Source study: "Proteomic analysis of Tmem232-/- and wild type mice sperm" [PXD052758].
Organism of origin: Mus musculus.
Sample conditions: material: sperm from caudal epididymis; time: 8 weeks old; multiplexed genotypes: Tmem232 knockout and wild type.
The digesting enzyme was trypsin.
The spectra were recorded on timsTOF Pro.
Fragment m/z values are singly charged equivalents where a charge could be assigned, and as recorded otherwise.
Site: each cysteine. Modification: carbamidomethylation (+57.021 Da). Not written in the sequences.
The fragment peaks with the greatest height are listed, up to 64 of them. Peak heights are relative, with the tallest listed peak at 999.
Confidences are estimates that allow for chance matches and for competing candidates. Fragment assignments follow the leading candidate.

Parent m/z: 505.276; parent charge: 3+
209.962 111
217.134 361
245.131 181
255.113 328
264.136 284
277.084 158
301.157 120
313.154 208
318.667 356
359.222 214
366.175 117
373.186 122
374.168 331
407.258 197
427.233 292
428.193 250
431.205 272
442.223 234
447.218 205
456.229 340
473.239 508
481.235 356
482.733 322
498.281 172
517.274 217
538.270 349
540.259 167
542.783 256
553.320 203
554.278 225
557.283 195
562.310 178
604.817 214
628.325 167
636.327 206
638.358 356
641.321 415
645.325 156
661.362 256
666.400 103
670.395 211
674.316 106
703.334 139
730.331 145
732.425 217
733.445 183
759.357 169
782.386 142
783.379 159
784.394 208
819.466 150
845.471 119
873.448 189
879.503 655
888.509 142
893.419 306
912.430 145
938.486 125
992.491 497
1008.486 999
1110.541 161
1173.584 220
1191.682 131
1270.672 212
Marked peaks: 407.258 (y3) | 732.425 (y6) | 879.503 (y7) | 1191.682 (y10) | 538.270 (b5) | 782.386 (b7) | 456.229 (b8^2+) | 554.278 (b10^2+) | 893.419 (b8-18) | 447.218 (b8-18^2+) | 992.491 (b9-18) | 374.168 (int. PFE) | 473.239 (int. PFEV)
Putative IDs:
1) HANSKPFEVPFLK: very likely
Mods: none | Molecular formula: C72H108N18O18 | Bond coverage: 6 of 12 | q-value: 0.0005 | Protein: ADP-sugar pyrophosphatase (Nudt5, Q9JKX6) | Location: 205-217 | Organism: Mus musculus | Observed mass: 1512.806 Da